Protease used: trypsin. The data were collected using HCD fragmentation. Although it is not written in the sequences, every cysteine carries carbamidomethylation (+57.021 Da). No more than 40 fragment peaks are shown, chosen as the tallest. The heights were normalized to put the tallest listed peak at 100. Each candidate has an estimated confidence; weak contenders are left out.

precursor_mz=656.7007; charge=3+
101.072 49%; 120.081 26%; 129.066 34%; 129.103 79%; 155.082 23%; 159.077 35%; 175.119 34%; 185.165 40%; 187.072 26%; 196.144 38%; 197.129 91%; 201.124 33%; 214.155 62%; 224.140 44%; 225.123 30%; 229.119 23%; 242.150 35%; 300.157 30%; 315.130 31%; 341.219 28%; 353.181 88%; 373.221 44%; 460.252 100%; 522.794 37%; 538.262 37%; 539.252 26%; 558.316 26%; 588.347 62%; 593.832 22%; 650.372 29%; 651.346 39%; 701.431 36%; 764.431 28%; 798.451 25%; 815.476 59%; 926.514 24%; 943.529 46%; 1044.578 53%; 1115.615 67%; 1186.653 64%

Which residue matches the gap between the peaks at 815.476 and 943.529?
Measured gap 128.053 versus residue mass 128.059: a match to glutamine (Q).

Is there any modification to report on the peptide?
Modifications to report: none.

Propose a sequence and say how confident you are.
QLQADILAATQNLKSPTR
Probability: 0.99

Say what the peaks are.
101.072 (a1); 159.077 (int. AD-CO); 175.119 (y1); 187.072 (int. AD); 201.124 (int. DI-CO); 214.155 (a2); 224.140 (b2-H2O); 225.123 (b2-NH3); 229.119 (int. DI); 242.150 (b2); 300.157 (int. ADI); 315.130 (int. QAD); 353.181 (b3-NH3); 373.221 (y3); 460.252 (y4); 522.794 (y9++); 538.262 (b5-H2O); 539.252 (b5-NH3); 558.316 (y10++); 588.347 (y5); 593.832 (y11++); 650.372 (y12++); 651.346 (b6-H2O); 701.431 (y6); 764.431 (y14++); 798.451 (b15++); 815.476 (y7); 926.514 (y8-NH3); 943.529 (y8); 1044.578 (y9); 1115.615 (y10); 1186.653 (y11)

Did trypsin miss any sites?
1 in total, after K14.